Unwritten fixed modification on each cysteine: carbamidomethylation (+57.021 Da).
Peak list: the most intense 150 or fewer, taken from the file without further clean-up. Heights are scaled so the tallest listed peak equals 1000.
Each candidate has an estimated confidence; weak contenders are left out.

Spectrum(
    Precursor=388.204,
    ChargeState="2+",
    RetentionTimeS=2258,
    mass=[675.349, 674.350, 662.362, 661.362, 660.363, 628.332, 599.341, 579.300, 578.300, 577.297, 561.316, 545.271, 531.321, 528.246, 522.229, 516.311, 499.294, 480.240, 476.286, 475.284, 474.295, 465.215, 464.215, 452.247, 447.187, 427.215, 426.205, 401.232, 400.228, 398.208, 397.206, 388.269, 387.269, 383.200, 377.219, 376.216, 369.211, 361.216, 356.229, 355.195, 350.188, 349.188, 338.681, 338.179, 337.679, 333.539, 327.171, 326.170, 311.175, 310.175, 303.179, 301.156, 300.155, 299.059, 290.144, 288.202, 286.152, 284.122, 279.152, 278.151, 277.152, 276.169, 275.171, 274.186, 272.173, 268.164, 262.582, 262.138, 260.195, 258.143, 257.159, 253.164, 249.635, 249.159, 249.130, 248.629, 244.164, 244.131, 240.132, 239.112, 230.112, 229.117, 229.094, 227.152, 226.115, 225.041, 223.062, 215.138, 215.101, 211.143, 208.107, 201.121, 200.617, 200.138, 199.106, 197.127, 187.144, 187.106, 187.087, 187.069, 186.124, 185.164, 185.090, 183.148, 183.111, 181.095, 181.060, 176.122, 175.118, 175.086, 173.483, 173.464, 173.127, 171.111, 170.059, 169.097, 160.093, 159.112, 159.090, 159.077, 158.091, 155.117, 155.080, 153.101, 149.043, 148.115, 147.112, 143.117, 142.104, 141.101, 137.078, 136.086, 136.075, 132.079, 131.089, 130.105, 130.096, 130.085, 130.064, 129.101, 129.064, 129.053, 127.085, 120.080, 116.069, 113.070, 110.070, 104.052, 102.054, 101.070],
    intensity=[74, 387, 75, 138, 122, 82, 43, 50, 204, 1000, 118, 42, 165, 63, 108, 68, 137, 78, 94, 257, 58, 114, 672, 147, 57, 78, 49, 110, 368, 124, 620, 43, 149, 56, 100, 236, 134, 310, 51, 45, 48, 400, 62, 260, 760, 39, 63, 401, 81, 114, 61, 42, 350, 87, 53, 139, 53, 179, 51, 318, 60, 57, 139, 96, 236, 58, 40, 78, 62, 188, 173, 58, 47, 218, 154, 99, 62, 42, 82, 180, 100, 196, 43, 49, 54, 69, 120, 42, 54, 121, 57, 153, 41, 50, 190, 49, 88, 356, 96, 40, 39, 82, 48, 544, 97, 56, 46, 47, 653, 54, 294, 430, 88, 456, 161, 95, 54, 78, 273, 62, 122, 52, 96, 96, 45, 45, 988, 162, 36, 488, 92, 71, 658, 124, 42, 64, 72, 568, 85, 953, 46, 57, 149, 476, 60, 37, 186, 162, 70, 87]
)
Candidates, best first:
#1 TPLDAMK	99%
PTMs: none
Intensity explained: 40%
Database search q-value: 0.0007
Organism: Labeo rohita
Measured neutral mass: 774.393 Da
Annotated peaks:
147.112,y1
278.151,y2
349.188,y3
464.215,y4
577.297,y5
674.350,y6
337.679,y6++
199.106,b2
427.215,b4
129.101,y1-H2O
130.085,y1-NH3
447.187,y4-NH3
181.095,b2-H2O
480.240,b5-H2O
171.111,a2
300.155,internal LDA
326.170,internal PLD
397.206,internal PLDA
528.246,internal PLDAM
104.052,imm. M
131.089,y1-NH3 13C
148.115,y1 13C
279.152,y2 13C
301.156,internal LDA 13C
327.171,internal PLD 13C
338.179,y6++ 13C
338.681,y6++ 13C2
350.188,y3 13C
398.208,internal PLDA 13C
465.215,y4 13C
578.300,y5 13C
579.300,y5 13C2
675.349,y6 13C

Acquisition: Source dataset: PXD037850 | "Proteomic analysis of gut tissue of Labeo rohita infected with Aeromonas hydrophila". Taxonomy: Labeo rohita. The sample: material: intestine tissue; treatment: vehicle (PBS injection); time: 48 hours post infection. Protein digestion was performed with trypsin. For these measurements the instrument was Orbitrap Fusion and fragmentation was done by HCD.